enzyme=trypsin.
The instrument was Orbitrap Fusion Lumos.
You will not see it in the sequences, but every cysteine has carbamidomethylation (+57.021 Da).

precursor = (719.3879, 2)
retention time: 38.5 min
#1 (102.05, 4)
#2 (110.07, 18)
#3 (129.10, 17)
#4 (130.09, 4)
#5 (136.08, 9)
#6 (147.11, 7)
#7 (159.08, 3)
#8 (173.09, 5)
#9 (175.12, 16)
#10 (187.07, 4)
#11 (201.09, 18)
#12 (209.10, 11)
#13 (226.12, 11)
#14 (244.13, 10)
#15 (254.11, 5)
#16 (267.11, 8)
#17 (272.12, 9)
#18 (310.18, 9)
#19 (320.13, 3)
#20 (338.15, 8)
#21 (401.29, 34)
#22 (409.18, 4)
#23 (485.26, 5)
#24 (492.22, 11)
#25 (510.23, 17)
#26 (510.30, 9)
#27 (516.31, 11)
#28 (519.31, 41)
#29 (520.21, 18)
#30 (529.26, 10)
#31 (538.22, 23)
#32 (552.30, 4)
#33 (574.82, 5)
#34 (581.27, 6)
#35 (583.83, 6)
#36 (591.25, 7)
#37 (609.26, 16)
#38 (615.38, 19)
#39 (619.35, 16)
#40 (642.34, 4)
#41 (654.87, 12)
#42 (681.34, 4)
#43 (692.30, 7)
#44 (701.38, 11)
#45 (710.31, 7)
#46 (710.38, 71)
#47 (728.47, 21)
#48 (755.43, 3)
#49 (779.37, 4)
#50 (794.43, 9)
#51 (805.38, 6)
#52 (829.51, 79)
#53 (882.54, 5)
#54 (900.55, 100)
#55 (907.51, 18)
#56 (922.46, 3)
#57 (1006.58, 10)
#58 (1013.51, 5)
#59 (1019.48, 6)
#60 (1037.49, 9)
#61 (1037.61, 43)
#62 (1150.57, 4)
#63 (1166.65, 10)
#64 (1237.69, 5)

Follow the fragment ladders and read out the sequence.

Precursor m/z 719.3879 at 2+ works out to 1436.761 Da neutral mass.

The y ladder begins at 19.018 (water plus a proton) and is read from the C-terminus:
y1 175.12: +156.10 = R
y3 401.29: +226.17 = a mass that would fit L/I + L/I
y4 516.31: +115.02 = D
y5 615.38: +99.07 = V
y6 728.47: +113.09 = L/I
y7 829.51: +101.04 = T
y8 900.55: +71.04 = A
y9 1037.61: +137.06 = H
y10 1166.65: +129.04 = E
y11 1237.69: +71.04 = A
From the final y ion to the full peptide (MH+): 200.08 = a gap (could be A + E, in either order)

b series, read from the N-terminus, starting from a proton (1.007):
b2 201.09: +200.08 = a gap (could be A + E, in either order)
b3 272.12: +71.03 = A
b5 538.22: +266.10 = a gap (could be E + H, in either order)
b6 609.26: +71.04 = A
b7 710.31: +101.05 = T
b9 922.46: +212.15 = a gap (could be L/I + V, in either order)
b10 1037.49: +115.03 = D
b11 1150.57: +113.08 = L/I
From the last b ion up to MH+ less water: 269.19 = a gap (could be L/I + R, in either order)

Between the cleavages of b 1150.57 and y 175.12, by the precursor mass: 113.09 = L/I

These singly charged ions give only part of the sequence: [200.08]AEHATLVDLLR. Each L may be isoleucine.

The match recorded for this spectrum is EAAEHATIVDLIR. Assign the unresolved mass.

The gap of 200.08 is EA, calculated 200.080.
Calculated mass 1436.762 Da; observed 1436.761 Da.

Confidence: 0.99
Assigned peaks: 900.55 -> y8, 829.51 -> y7, 710.38 -> p-H2O²⁺, 1037.61 -> y9, 519.31 -> y9²⁺, 401.29 -> y3, 538.22 -> b5, 728.47 -> y6, 615.38 -> y5, 110.07 -> immonium H, 201.09 -> b2, 520.21 -> b5-H2O, 510.23 -> a5, 175.12 -> y1, 609.26 -> b6, 619.35 -> y11²⁺, 654.87 -> y12²⁺, 516.31 -> y4, 209.10 -> int HA, 1166.65 -> y10, 244.13 -> a3, 1037.49 -> b10, 510.30 -> y9-H2O²⁺, 272.12 -> b3, 267.11 -> int EH, 338.15 -> int AEH, 591.25 -> b6-H2O, 710.31 -> b7, 692.30 -> b7-H2O, 581.27 -> a6, 583.83 -> y10²⁺, 1019.48 -> b10-H2O, 805.38 -> b8-H2O, 1237.69 -> y11, 254.11 -> b3-H2O, 882.54 -> y8-H2O, 173.09 -> a2, 574.82 -> y10-H2O²⁺, 102.05 -> a1, 409.18 -> int AAEH, 1150.57 -> b11, 320.13 -> int AEH-H2O, 922.46 -> b9
Further peaks fit a co-eluting peptide: GEDKVLLEEIYK/2 at m/z 718.38, with 147.11 -> y1, 187.07 -> b2, 310.18 -> y2, 529.26 -> b5, 552.30 -> y4, 642.34 -> b6, 681.34 -> y5, 755.43 -> b7, 794.43 -> y6, 907.51 -> y7, 1006.58 -> y8, 1013.51 -> b9